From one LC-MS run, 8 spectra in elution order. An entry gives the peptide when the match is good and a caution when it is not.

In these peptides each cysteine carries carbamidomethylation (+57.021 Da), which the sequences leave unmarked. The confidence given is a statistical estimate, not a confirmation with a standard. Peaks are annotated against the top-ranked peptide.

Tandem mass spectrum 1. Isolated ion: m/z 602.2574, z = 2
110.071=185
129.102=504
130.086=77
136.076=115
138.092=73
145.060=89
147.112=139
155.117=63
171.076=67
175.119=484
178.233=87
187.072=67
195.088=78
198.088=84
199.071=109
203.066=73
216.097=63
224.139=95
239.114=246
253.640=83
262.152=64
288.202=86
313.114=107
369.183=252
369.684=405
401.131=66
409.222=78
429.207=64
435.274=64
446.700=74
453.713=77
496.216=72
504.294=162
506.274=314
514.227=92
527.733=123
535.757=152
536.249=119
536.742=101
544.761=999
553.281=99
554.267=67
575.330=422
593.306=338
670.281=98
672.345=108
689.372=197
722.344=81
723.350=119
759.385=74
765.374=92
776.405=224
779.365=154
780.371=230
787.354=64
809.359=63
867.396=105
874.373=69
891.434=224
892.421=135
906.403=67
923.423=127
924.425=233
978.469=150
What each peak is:
mz,ion
175.119,y1 +R
262.152,y2 +S
409.222,y3 +F
506.274,y4 +P
593.306,y5 +S
722.344,y6 +E
779.365,y7 +G
923.423,y9 +GS
906.403,y9-NH3
Likeliest peptide: S(+79.97)IGSGESPFSR
Probability correct: 0.98
Calculated mass: 1202.4969 Da
Precursor mass error: +2.8 ppm
Protein match: Protein NDRG3 (Ndrg3, Q9QYF9)
Residues: 335-345

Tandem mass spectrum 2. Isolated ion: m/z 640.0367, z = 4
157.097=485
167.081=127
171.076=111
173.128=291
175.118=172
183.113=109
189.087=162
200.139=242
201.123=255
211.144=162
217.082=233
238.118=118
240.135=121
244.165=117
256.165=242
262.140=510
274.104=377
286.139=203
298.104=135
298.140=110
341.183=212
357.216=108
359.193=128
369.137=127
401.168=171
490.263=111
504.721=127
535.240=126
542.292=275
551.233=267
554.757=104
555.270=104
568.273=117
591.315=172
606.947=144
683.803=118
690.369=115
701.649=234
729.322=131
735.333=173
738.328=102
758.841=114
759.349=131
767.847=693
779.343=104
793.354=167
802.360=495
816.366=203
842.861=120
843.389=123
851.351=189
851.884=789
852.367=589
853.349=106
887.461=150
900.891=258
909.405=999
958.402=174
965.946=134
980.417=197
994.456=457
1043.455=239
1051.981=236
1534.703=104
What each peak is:
mz,ion
262.140,y2 +DK
189.087,y3^2 +D
551.233,y5 +SS
980.417,y9
554.757,y10^2 +K
683.803,y12^2 +EE
1534.703,y14 +PA
767.847,y14^2
851.351,y15^2 +S(+79.97)
900.891,y16^2 +V
958.402,y17^2 +D
1043.455,y19^2 +GL
157.097,b2 +GV
256.165,b3 +V
357.216,b4 +T
758.841,y14-H2O^2
759.349,y14-NH3^2
802.360,y15-H3PO4^2
851.884,y16-H3PO4^2
909.405,y17-H3PO4^2
965.946,y18-H3PO4^2
994.456,y19-H3PO4^2
1051.981,y20-H3PO4^2
173.128,internal VT-CO
183.113,internal VT-H2O
201.123,internal VT
217.082,internal TN(+0.98)
274.104,internal TN(+0.98)G
286.139,internal N(+0.98)GL
298.140,internal PAE
401.168,internal N(+0.98)GLD
Likeliest peptide: GVVTN(+0.98)GLDVS(+79.97)PAEEKKGEDSSDDK
Probability correct: 0.85
Also possible: GVVTNGLDVS(+79.97)PAEEKKGEDSSDDK as its M+1 isotope [0.05]
Deamidation and a 13C precursor both add about 1 Da.
Calculated mass: 2556.1116 Da
Precursor mass error: +2.4 ppm
Protein match: Neurofilament medium polypeptide (Nefm, P08553)
Residues: 760-783

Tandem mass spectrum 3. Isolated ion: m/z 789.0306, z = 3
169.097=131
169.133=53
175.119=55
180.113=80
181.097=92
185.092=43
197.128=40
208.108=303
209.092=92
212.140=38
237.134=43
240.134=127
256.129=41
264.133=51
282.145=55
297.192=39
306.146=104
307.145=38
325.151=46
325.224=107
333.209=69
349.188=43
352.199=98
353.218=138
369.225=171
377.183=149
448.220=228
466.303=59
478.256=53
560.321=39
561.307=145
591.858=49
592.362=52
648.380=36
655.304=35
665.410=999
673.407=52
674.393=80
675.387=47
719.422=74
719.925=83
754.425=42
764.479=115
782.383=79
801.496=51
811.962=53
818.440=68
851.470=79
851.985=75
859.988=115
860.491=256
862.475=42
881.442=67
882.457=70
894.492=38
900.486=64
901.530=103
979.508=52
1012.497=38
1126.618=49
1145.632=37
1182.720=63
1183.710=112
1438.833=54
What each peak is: -
Likeliest peptide: unassigned

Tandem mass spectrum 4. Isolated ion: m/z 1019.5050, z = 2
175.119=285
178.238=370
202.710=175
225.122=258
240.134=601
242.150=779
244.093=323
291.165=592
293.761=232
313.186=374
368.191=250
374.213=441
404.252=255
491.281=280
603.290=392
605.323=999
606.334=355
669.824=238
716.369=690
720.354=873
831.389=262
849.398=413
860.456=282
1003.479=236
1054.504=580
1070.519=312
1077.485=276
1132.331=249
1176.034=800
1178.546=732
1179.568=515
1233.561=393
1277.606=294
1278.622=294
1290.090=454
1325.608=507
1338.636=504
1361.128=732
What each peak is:
mz,ion
291.165,y3 +GSK
404.252,y4 +L
491.281,y5 +S
605.323,y7 +GG
720.354,y8 +N(+0.98)
849.398,y9 +E
1077.485,y11 +EV
1178.546,y12 +T
1277.606,y13 +V
860.456,b8
831.389,y9-H2O
240.134,b2-H2O
368.191,b4-H2O
244.093,internal GAD
Likeliest peptide: EKGADFLVTEVEN(+0.98)GGSLGSK
Probability correct: 0.90
Calculated mass: 2036.9902 Da
Precursor mass error: +2.6 ppm
Protein match: Pyruvate kinase PKM (Pkm, P52480)
Residues: 187-206

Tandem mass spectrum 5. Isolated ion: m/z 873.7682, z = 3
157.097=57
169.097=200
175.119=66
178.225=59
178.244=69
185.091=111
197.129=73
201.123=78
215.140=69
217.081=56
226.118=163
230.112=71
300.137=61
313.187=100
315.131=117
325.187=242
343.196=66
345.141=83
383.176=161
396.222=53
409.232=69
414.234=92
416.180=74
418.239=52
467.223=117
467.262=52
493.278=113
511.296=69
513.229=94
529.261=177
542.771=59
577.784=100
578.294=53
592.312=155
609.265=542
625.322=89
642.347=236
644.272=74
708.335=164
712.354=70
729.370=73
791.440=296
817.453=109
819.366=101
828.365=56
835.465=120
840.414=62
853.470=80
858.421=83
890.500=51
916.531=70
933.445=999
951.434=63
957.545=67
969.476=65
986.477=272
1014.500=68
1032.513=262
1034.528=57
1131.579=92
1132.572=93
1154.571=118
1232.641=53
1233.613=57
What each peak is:
mz,ion
609.265,y5
708.335,y6 +V
933.445,y8 +PQ
467.223,y8^2
1032.513,y9 +V
1131.579,y10 +V
1232.641,y11 +T
215.140,b2 +LT
343.196,b3 +Q
414.234,b4 +A
529.261,b5 +D
642.347,b6 +I
729.370,b7 +S
858.421,b8 +E
986.477,b9 +Q
1154.571,b11 +PA
313.187,y3-H3PO4
157.097,y3-H3PO4^2
819.366,y7-NH3
835.465,y8-H3PO4
418.239,y8-H3PO4^2
1014.500,y9-H2O
197.129,b2-H2O
325.187,b3-H2O
396.222,b4-H2O
625.322,b6-NH3
712.354,b7-NH3
840.414,b8-H2O
169.097,internal PA
201.123,internal IS
217.081,internal SE
226.118,internal QP
230.112,internal TQ
300.137,internal PAM
315.131,internal QAD
345.141,internal SEQ
416.180,internal TQAD
Likeliest peptide: LTQADISEQPAMTTVVPQVPTS(+79.97)PK as its M+1 isotope
Probability correct: 0.98
Calculated mass: 2617.2710 Da
Protein match: Ras association (RalGDS/AF-6) and pleckstrin homology domains 1 (Raph1, F2Z3U3)
Residues: 1148-1171

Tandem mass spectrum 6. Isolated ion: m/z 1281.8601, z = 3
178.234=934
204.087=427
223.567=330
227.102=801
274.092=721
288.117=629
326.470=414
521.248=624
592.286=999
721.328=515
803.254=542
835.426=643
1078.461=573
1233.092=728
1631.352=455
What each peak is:
mz,ion
521.248,y4
592.286,y5 +A
721.328,y6 +E
288.117,internal TDA
Likeliest peptide: VTDALPEPEPAGAMAAS(+79.97)EEGEEEEDEEDLEAMQSR as its M+2 isotope
Probability correct: 0.40
Also possible: VT(+79.97)DALPEPEPAGAMAASEEGEEEEDEEDLEAMQSR as its M+2 isotope [0.20]
These differ only in where the modification sits.

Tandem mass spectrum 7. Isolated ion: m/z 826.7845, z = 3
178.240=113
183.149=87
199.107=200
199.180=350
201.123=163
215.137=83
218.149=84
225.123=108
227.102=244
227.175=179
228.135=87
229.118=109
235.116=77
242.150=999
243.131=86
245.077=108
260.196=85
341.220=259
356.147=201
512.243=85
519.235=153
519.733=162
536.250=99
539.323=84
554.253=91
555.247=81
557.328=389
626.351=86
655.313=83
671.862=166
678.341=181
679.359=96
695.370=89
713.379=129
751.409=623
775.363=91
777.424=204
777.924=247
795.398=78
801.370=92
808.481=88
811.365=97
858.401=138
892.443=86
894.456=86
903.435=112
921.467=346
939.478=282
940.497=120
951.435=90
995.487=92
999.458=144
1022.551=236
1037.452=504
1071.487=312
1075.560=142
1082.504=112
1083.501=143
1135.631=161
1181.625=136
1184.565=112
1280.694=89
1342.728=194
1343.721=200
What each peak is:
mz,ion
679.359,b13^2
1022.551,b19-H2O^2
Likeliest peptide: LASTQQSLAEKEAHLANLRIER
Probability correct: 0.30

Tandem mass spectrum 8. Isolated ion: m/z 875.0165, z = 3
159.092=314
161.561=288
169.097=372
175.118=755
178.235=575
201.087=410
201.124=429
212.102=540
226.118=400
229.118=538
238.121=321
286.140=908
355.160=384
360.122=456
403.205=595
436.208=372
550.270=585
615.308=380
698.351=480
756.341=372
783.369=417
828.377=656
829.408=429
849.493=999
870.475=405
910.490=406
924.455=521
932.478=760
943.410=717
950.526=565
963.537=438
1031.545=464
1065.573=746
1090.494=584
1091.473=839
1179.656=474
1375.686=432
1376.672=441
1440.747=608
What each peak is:
mz,ion
175.118,y1 +R
403.205,y5
550.270,y6 +F
828.377,y8 +MF
943.410,y9 +D
1090.494,y10 +F
Likeliest peptide: EGGSGS(+79.97)PSFSSPM(+15.99)DIFDMFFGGGGR as its M+1 isotope
Probability correct: 0.35
Also possible: EGGSGSPSFSS(+79.97)PM(+15.99)DIFDMFFGGGGR as its M+1 isotope [0.25]; EGGSGSPSFS(+79.97)SPM(+15.99)DIFDMFFGGGGR as its M+1 isotope [0.10]; EGGSGSPS(+79.97)FSSPM(+15.99)DIFDMFFGGGGR as its M+1 isotope [0.10]
These differ only in where the modification sits.

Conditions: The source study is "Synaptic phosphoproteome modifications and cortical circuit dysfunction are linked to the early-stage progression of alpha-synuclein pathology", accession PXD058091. Material from Mus musculus was analysed. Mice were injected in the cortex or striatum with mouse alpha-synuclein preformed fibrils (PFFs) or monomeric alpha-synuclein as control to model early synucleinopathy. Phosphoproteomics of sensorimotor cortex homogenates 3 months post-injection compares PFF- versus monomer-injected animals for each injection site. Sample conditions: strain: C57; material: sensorimotor cortex homogenate; treatment: alpha-synuclein preformed fibrils; time: 3 months post-injection; extract: phosphopeptide enrichment (PolyMAC). For digestion, trypsin was used. Acquisition details: instrument Orbitrap Fusion Lumos, fragmentation HCD.